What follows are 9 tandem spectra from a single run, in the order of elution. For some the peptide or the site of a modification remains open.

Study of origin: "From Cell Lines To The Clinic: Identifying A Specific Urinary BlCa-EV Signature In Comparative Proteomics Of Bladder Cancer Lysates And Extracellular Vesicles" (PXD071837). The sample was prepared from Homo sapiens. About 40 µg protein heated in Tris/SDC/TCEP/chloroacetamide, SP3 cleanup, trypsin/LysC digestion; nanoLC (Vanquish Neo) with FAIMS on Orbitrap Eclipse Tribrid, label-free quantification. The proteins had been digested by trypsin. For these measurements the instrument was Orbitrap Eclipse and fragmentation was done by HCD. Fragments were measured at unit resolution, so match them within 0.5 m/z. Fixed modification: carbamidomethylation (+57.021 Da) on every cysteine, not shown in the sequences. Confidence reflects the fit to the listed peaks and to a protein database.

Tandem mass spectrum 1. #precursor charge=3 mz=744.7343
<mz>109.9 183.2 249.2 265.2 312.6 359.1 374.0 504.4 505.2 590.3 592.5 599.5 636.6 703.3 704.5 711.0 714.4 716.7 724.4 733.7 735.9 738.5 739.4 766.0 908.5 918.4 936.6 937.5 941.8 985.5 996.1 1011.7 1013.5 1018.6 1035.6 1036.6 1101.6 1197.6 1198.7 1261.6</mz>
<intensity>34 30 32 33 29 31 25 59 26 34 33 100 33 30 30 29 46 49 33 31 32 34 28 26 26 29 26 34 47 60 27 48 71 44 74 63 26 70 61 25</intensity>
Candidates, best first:
- LPTSSKPPGAVPSN(deam)ALTNPAPSK, good, 85%
Labelled peaks: 183.2 a2 | 599.5 y12²⁺ | 703.3 b15²⁺ | 714.4 y7 | 908.5 a10 or y19-H2O²⁺ | 918.4 b10-H2O | 936.6 b10 | 1011.7 y21²⁺ | 1013.5 y10 | 1035.6 b11 | 1197.6 y12 | 1198.7 y12 M+1

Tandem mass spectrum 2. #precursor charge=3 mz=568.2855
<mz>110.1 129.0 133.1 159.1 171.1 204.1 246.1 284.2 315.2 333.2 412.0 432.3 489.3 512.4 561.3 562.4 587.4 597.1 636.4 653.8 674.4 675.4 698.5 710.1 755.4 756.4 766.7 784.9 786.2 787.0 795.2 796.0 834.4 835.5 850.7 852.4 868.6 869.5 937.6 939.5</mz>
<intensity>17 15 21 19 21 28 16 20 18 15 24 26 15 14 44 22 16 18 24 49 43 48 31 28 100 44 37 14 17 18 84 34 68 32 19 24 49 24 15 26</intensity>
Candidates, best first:
- LGLLDN(deam)HSSEFNVTR, good, 95%
Labelled peaks: 110.1 imm. H | 171.1 b2 | 284.2 b3 | 489.3 y4 | 512.4 b5 | 587.4 y10-H2O²⁺ | 636.4 y5 | 653.8 y11²⁺ | 766.7 y13²⁺ | 795.2 y14²⁺ | 852.4 y7 | 939.5 y8

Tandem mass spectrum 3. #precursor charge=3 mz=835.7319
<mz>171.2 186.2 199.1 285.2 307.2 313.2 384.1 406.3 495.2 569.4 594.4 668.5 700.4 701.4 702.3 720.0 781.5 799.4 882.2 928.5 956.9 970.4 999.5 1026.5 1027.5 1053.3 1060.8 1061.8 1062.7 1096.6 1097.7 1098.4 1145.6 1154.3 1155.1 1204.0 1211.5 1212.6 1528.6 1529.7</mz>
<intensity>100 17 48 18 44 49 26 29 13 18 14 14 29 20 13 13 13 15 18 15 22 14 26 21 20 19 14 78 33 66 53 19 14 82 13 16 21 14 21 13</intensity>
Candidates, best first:
- VVNAPIFHVN(deam)SDDPEAVMYVCK, good, 90%
Labelled peaks: 171.2 a2 | 199.1 b2 | 285.2 a3 or y4²⁺ | 307.2 y2 | 313.2 b3 | 384.1 b4 | 406.3 y3 | 569.4 y4 | 594.4 b6 | 700.4 y5 | 781.5 y6-H2O | 799.4 y6 | 999.5 y8 | 1061.8 y18²⁺ | 1096.6 y9 | 1097.7 y9 M+1 | 1154.3 y20²⁺ | 1204.0 y21²⁺ | 1211.5 y10 | 1212.6 y10 M+1 | 1528.6 y13 | 1529.7 y13 M+1

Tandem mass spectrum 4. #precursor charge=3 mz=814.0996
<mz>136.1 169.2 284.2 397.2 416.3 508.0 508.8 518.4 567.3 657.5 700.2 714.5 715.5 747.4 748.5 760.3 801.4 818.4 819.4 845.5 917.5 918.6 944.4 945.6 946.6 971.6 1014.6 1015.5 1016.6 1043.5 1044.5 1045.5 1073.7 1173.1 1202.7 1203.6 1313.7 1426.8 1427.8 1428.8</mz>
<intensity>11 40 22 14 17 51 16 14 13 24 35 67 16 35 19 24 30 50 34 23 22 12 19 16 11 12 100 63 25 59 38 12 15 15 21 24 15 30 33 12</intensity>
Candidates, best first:
- PGELGLPHPLSTGGLPVASEDGALR, good, 90%
Labelled peaks: 284.2 b3 | 397.2 b4 | 416.3 y4 | 508.0 y10²⁺ | 567.3 b6 | 657.5 b14²⁺ | 747.4 y7 | 748.5 y7 M+1 | 801.4 b8 | 818.4 y8 | 819.4 y8 M+1 | 917.5 y9 | 918.6 y9 M+1 | 1014.6 y10 | 1015.5 y10 M+1 | 1313.7 b14 | 1426.8 b15 | 1427.8 b15 M+1

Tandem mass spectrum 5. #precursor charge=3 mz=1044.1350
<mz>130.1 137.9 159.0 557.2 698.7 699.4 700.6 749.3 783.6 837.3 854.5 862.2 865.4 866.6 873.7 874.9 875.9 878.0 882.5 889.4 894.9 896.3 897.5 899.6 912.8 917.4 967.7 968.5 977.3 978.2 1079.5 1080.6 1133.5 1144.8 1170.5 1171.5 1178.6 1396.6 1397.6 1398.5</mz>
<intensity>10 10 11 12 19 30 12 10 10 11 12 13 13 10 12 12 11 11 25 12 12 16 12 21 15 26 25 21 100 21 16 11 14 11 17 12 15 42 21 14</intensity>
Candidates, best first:
- LQLNYLGNYVPN(deam)GWTPEGGCGFCNQDR, good, 85%
Labelled peaks: 159.0 imm. W | 557.2 y9²⁺ | 698.7 y12²⁺ | 749.3 y13²⁺ | 896.3 y7 | 899.6 b8-NH3 | 977.3 y17²⁺ | 1079.5 b9 | 1080.6 b9 M+1 | 1170.5 y10 | 1171.5 y10 M+1 | 1178.6 b10 | 1396.6 y12 | 1397.6 y12 M+1

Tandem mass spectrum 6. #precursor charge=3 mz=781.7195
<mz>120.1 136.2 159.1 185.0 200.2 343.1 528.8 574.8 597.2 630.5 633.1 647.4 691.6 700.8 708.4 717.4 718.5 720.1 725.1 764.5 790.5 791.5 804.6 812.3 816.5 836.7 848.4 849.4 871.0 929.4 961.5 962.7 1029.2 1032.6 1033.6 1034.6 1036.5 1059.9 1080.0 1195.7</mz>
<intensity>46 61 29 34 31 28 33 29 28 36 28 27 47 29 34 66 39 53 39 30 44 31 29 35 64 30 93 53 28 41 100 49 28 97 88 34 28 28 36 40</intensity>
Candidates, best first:
- QHGEPGLAQETYALMSDNLLR, good, 90%
Labelled peaks: 136.2 imm. Y | 574.8 b11²⁺ | 630.5 y5 | 647.4 b12-H2O²⁺ | 717.4 y6 | 718.5 y6 M+1 | 790.5 b8 | 848.4 y7 | 849.4 y7 M+1 | 961.5 y8 | 1032.6 y9 | 1195.7 y10

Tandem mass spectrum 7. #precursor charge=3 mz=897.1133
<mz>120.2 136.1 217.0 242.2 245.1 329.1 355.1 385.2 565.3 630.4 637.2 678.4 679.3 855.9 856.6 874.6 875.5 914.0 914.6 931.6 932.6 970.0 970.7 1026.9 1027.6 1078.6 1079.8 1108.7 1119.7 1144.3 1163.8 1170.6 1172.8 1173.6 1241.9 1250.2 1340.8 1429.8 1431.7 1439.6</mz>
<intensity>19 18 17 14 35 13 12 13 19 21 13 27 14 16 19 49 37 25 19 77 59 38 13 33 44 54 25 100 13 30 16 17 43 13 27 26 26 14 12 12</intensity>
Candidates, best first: none found

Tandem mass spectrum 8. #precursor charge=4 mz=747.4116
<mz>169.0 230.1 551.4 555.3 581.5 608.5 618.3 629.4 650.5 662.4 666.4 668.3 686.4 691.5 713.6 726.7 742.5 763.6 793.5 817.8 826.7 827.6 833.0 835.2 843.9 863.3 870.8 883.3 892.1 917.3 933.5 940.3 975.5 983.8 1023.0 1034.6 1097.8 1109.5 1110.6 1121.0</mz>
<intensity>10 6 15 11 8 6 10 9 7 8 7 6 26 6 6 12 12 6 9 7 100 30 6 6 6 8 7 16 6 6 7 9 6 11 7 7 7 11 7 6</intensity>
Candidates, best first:
- PVSALLSLEQALLPAILPSRPSDAADEGR, good, 90%
Labelled peaks: 169.0 a2 | 551.4 y16³⁺ | 555.3 b11²⁺ | 581.5 b6 | 618.3 y6 | 629.4 y12²⁺ | 668.3 b7 | 742.5 y14²⁺ | 763.6 b8-H2O | 826.7 y16²⁺ | 883.3 y17²⁺ | 917.3 y9 | 1109.5 b11 | 1110.6 b11 M+1

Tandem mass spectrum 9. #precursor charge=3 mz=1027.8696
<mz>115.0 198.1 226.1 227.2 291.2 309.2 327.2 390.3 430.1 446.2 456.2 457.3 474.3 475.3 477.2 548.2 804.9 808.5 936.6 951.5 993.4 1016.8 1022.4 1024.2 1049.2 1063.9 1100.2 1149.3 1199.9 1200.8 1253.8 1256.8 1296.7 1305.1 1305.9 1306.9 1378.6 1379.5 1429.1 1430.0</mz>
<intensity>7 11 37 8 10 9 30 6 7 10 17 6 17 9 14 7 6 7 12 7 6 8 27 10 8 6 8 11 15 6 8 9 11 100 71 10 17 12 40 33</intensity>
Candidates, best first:
- PQTFPLTVTNRPMMDVAFVQFLASVSGK, firm, 99%
Labelled peaks: 198.1 a2 | 226.1 b2 | 291.2 y3 | 309.2 b3-H2O | 327.2 b3 | 390.3 y4 | 456.2 b4-H2O | 474.3 b4 | 477.2 y5 | 808.5 y8 | 936.6 y9 | 1024.2 b18²⁺ | 1049.2 y19²⁺ | 1149.3 y21²⁺ | 1199.9 y22²⁺ | 1253.8 y12 | 1305.1 y24²⁺ | 1378.6 y25²⁺ | 1429.1 y26²⁺